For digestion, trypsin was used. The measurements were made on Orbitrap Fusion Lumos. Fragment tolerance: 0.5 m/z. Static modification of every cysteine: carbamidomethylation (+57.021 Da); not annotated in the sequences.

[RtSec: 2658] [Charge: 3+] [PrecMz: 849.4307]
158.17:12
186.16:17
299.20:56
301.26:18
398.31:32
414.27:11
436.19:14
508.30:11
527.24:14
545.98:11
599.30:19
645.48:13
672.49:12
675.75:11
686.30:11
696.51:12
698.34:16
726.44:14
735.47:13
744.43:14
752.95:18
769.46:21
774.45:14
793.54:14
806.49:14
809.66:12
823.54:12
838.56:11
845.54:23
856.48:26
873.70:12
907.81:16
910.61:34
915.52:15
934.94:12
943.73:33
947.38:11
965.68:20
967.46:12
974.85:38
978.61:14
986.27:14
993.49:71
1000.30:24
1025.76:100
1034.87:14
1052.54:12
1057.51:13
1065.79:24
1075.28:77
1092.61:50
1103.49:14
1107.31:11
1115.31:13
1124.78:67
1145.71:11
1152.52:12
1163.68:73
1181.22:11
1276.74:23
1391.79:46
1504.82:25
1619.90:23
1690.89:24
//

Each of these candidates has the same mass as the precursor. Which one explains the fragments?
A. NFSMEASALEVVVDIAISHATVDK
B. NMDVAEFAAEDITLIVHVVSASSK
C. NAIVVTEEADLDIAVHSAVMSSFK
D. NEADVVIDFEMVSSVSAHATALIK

C, peptide NAIVVTEEADLDIAVHSAVMSSFK. How many b and y ions match? 2 for A, 2 for B, 24 for C and 5 for D.

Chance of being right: 0.99
What each peak is:
158.17 → a2
186.16 → b2
299.20 → b3
398.31 → b4
599.30 → y5
696.51 → y13(2+)
698.34 → y6
752.95 → y14(2+)
769.46 → y7
838.56 → b8-H2O or y8-H2O
856.48 → y8 or b8
910.61 → y17(2+)
965.68 → b19-H2O(2+)
974.85 → b19(2+) or y18(2+)
993.49 → y9
1025.76 → y19(2+)
1075.28 → y20(2+)
1092.61 → y10
1124.78 → y21(2+)
1145.71 → y11-H2O
1163.68 → y11
1181.22 → y22(2+)
1276.74 → y12
1391.79 → y13
1504.82 → y14
1619.90 → y15
1690.89 → y16 or b16